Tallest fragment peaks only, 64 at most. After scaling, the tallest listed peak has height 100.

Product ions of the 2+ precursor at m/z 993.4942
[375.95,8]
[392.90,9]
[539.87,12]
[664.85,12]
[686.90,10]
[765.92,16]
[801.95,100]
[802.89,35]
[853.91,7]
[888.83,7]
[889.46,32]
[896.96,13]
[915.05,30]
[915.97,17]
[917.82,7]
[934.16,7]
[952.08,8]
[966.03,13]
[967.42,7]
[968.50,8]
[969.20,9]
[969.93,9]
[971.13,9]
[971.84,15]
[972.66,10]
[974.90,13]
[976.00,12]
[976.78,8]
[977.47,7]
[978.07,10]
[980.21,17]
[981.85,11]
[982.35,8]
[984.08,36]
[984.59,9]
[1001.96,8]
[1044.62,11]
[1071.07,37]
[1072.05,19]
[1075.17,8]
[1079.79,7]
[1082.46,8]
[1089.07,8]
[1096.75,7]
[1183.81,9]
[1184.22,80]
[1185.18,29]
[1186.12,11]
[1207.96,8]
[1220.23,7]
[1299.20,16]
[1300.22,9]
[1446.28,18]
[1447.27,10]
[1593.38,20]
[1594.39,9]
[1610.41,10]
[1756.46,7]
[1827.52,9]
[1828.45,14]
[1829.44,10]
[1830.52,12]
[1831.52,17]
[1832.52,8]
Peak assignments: 375.95: y1 +K[TMT6plex]; 664.85: y3 +C[Carbamidomethyl]E; 765.92: y4 +T; 896.96: y5 +M; 1071.07: y7 +SS; 1184.22: y8 +L; 1299.20: y9 +N[Deamidated]; 1446.28: y10 +F; 1593.38: y11 +F; 392.90: b1 +[TMT6plex]-Y; 539.87: b2 +F; 686.90: b3 +F; 801.95: b4 +N[Deamidated]; 915.05: b5 +L; 1089.07: b7 +SS; 1220.23: b8 +M; 1610.41: b11 +TC[Carbamidomethyl]E; 966.03: y6-H2O; 802.89: b4 13C; 915.97: b5 13C; 1072.05: y7 13C; 1185.18: y8 13C; 1300.22: y9 13C; 1447.27: y10 13C; 1594.39: y11 13C
Candidate peptides:
1) [TMT6plex]-YFFN[Deamidated]LSSMTC[Carbamidomethyl]EK[TMT6plex], high, 99%
Formula: C84[13C]8H138N16[15N]2O26S2 | Theoretical neutral mass: 1984.9680 Da | Bond coverage: 9 of 11 | Order taken from the database: C10-E11

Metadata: The biological source of the sample is Homo sapiens. Experimental condition: material: lens capsule; fraction: 35% acetonitrile elution step. Proteins were digested with trypsin. These are CID spectra acquired on Orbitrap Fusion. The fragment scans are low resolution (about ±0.5 m/z).